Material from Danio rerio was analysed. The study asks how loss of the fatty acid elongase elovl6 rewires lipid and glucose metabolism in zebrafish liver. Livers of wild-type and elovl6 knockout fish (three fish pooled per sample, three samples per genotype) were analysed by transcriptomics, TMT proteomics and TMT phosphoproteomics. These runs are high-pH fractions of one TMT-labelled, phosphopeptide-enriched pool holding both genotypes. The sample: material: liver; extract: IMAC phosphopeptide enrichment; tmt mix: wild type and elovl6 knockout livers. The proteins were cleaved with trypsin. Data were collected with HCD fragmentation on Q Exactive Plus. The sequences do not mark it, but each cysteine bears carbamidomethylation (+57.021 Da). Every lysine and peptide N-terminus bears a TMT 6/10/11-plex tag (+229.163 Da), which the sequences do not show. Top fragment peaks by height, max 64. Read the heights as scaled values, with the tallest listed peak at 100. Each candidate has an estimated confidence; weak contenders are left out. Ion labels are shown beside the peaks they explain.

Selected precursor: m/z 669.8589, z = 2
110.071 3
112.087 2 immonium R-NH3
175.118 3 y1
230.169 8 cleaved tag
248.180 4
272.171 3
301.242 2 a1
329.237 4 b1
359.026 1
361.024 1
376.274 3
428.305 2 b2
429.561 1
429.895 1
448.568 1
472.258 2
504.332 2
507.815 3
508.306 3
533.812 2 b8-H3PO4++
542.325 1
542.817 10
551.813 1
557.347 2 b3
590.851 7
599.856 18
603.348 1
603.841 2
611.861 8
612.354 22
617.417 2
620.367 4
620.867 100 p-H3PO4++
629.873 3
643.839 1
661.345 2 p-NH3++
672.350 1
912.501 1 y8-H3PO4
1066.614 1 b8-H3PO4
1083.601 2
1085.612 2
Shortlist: {"VVELNRGS[+79.9663]R": "98%"}
Modifications: phosphorylation on S8
Elemental formula: C50[13C]4H97N17[15N]O19P
Precursor mass error: +1.0 ppm
Share of listed intensity explained: 53%
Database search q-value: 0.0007
Species: Danio rerio